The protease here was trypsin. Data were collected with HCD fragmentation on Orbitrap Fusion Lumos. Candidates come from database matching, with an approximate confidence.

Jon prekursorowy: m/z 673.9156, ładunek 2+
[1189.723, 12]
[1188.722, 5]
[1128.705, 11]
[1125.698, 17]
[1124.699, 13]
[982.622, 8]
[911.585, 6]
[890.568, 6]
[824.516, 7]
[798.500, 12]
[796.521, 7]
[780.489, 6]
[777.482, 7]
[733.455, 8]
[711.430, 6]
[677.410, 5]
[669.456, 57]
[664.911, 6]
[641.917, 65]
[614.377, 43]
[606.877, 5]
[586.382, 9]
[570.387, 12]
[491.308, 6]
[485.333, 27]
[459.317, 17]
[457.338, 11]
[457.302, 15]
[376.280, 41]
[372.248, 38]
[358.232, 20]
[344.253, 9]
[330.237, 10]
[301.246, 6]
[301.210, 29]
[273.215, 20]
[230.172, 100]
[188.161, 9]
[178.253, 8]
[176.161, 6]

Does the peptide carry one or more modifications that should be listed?
Yes (a TMT 6/10/11-plex tag on the N-terminus, oxidation on M7 and a TMT 6/10/11-plex tag on K8).

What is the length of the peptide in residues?
8 residues.

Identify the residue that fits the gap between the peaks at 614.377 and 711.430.
The peaks are 97.053 apart, matching proline (P) with residue mass 97.053.

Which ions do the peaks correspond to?
376.280,y1
733.455,y4
301.210,b1
372.248,b2
485.333,b3
614.377,b4
711.430,b5
824.516,b6
459.317,y2-CH4SO
669.456,y4-CH4SO
798.500,y5-CH4SO
911.585,y6-CH4SO
982.622,y7-CH4SO
273.215,a1
344.253,a2
457.338,a3
586.382,a4
796.521,a6
641.917,parent-CH4SO²⁺
664.911,parent-H2O²⁺
230.172,cleaved tag

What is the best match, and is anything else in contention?
[TMT6plex]-AAIEPLM[Oxidation]K[TMT6plex], probability 99%